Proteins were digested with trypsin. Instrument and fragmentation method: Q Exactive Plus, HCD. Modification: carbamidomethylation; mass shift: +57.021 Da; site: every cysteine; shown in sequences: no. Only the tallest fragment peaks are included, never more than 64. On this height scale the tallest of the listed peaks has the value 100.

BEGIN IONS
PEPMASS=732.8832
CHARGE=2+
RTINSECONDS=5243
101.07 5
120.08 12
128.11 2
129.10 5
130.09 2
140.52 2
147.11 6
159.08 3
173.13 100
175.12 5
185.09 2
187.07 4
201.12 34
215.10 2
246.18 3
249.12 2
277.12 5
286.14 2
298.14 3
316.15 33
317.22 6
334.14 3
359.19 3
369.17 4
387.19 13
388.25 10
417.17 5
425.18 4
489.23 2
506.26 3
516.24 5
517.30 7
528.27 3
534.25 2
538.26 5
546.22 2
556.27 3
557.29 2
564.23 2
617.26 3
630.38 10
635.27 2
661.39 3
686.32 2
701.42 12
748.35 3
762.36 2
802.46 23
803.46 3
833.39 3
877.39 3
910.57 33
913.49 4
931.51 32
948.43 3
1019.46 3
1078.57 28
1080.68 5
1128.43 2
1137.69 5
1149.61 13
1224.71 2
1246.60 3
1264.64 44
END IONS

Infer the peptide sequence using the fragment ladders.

Precursor record: m/z 732.8832 | charge 2+ | neutral mass 1463.752 Da.

y ions read from the C-terminal end; the starting point is water plus a proton (19.018):
y1 147.11: +128.09 = K
y2 246.18: +99.07 = V
y3 317.22: +71.04 = A
y4 388.25: +71.03 = A
y5 517.30: +129.05 = E
y6 630.38: +113.08 = L/I
y7 701.42: +71.04 = A
y8 802.46: +101.04 = T
y9 931.51: +129.05 = E
y10 1078.57: +147.06 = F
y11 1149.61: +71.04 = A
y12 1264.64: +115.03 = D
Taking the last y ion from MH+ leaves 200.12 = maybe L/I + S, or T + V; order not shown

The b-ion series, read from the N-terminus, with a start of 1.007 (one proton):
b2 201.12: +200.11 = maybe L/I + S, or T + V; order not shown
b3 316.15: +115.03 = D
b4 387.19: +71.04 = A
b5 534.25: +147.06 = F

Reading, N- to C-terminus: <gap 200.11>DAFETALEAAVK (unresolved stretches are given as masses). Leu and Ile weigh the same, so both are written L.

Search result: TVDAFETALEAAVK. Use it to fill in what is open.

TV accounts for the 200.11 gap (calc. 200.116).
The whole peptide comes to 1463.751 Da, against 1463.752 measured.

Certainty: 99%
Annotated peaks:
* 173.13 = a2
* 1264.64 = y12
* 201.12 = b2
* 316.15 = b3
* 931.51 = y9
* 1078.57 = y10
* 802.46 = y8
* 1149.61 = y11
* 387.19 = b4
* 120.08 = F immonium
* 701.42 = y7
* 388.25 = y4
* 630.38 = y6
* 517.30 = y5
* 147.11 = y1
* 317.22 = y3
* 516.24 = b5-18
* 129.10 = y1-18
* 277.12 = internal-FE
* 913.49 = y9-18
* 369.17 = b4-18
* 187.07 = internal-DA
* 246.18 = y2
* 298.14 = b3-18
* 359.19 = a4
* 334.14 = internal-DAF
* 159.08 = internal-DA-28
* 506.26 = a5
* 534.25 = b5
* 249.12 = internal-FE-28
* 130.09 = y1-17
* 286.14 = internal-VDA
* 215.10 = internal-VD